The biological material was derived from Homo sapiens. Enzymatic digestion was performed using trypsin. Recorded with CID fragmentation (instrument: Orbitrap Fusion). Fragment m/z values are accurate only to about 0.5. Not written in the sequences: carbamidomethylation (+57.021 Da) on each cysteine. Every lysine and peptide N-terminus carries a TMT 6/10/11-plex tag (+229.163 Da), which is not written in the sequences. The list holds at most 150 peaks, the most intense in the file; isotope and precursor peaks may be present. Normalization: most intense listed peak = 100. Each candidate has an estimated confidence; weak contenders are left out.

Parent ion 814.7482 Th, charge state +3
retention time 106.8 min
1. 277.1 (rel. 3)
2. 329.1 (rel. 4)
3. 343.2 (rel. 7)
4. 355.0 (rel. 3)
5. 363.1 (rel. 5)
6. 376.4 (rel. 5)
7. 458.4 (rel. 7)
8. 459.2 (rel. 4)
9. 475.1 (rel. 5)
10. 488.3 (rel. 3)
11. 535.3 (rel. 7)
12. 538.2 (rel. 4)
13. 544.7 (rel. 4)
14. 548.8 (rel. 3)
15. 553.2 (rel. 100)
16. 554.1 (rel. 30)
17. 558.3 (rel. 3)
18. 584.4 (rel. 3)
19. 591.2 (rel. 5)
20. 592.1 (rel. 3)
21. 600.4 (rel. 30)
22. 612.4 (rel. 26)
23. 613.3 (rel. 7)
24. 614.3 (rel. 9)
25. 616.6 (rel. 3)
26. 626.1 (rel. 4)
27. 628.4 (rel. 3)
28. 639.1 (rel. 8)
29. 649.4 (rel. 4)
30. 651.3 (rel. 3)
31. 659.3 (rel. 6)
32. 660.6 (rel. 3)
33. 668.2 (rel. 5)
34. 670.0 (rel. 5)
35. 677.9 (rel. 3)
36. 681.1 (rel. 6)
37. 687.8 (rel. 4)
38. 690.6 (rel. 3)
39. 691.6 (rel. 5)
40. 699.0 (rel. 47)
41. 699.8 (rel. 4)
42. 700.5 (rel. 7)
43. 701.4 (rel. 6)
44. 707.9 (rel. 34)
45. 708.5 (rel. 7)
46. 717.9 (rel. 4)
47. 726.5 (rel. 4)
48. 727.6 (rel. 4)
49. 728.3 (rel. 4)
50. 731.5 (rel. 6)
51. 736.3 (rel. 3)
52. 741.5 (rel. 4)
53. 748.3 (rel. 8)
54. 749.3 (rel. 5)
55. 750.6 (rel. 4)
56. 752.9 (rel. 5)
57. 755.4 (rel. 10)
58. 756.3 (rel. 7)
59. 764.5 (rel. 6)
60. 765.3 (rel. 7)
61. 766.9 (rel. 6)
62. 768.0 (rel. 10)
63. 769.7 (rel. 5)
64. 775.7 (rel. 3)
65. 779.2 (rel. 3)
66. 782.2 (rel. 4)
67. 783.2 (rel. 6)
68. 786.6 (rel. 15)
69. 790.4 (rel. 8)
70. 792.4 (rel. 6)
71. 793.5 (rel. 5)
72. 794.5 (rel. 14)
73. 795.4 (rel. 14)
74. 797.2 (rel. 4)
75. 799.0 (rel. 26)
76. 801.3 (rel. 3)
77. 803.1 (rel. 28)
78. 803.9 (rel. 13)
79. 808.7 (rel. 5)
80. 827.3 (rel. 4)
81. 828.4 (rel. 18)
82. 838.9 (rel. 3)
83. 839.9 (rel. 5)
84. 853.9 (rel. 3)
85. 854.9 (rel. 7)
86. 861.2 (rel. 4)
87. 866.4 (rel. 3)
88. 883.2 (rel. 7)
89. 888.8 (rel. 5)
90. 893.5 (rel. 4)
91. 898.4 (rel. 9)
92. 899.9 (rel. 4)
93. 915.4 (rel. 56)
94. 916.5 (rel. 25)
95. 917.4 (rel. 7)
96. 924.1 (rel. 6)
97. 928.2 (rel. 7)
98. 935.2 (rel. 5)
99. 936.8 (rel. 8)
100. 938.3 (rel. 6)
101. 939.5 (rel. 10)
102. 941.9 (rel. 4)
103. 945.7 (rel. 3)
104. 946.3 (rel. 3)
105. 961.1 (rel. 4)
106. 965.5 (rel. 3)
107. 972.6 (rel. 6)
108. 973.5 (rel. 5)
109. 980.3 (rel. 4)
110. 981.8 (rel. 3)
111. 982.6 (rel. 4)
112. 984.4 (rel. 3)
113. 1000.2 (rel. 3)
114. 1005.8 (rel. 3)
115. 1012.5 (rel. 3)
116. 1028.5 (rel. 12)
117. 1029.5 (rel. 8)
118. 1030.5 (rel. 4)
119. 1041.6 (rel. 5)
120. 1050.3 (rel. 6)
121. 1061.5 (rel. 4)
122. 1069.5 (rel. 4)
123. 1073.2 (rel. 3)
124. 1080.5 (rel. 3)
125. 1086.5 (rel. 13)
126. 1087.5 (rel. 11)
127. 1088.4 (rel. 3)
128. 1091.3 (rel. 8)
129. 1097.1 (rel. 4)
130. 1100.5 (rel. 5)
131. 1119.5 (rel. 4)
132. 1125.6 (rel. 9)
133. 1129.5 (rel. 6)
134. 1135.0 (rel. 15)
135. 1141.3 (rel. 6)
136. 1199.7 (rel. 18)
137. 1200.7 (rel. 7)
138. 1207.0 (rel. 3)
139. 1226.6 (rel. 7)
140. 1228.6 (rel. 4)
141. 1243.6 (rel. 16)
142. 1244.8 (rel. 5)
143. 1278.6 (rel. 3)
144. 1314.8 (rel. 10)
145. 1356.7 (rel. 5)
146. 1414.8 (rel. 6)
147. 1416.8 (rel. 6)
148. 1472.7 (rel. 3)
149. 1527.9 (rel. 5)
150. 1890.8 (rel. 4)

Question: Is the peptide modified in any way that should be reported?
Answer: Nope.

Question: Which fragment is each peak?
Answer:
553.2: y5
828.4: y7
915.4: y8
1028.5: y9
1129.5: y10
1243.6: y11
1356.7: y12
343.2: b1
612.4: b4
786.6: b6
1086.5: b9
1199.7: b10
600.4: b10 2+
1414.8: b12
707.9: b12 2+
1527.9: b13
1091.3: b19 2+
1135.0: b20 2+
535.3: y5-H2O
651.3: y6-NH3
699.0: b12-H2O 2+
799.0: b14-H2O 2+
936.8: b16-H2O 2+
1125.6: b20-H2O 2+
755.4: b13-H2O 2+ or y14-H2O 2+
554.1: y5 iso1
916.5: y8 iso1
1029.5: y9 iso1
1087.5: b9 iso1
1200.7: b10 iso1

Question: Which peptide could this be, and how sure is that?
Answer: IVGISSEGNLNTLSCDPGHSR
Probability: 99%

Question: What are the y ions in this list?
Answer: y5, y7, y8, y9, y10, y11 and y12.

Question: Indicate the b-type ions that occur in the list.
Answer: b1, b4, b6, b9, b10, b12, b13, b19 and b20.